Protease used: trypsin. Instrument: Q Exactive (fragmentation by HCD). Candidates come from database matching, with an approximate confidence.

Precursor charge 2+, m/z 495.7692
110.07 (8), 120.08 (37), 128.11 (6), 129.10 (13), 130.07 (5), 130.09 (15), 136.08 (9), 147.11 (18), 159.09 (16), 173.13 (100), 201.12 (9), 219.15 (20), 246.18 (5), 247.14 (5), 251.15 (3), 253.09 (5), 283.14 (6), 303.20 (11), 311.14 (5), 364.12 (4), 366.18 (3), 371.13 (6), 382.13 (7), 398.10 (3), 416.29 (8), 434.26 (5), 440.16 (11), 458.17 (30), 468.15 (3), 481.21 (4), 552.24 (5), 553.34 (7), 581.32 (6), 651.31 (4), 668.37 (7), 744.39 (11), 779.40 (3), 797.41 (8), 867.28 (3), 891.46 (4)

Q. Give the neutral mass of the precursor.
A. From (m/z − 1.00728) × 2 we get 989.524 Da.

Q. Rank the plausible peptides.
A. VFYFSTVK
Confidence: near certain, 99%
Other possibilities: none close

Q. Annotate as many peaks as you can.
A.
Imm-F: 120.08
a2: 219.15
y1: 147.11
y1-NH3: 130.09
y1-H2O: 129.10
y6: 744.39
Imm-Y: 136.08
y5: 581.32
y2: 246.18
b2: 247.14
y4: 434.26
y7: 891.46

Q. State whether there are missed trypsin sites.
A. No site was missed.

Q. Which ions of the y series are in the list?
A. y1, y2, y4, y5, y6 and y7.

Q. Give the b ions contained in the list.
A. b2.

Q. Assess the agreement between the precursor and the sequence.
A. By calculation the m/z is 495.7684, which means an error of +1.6 ppm.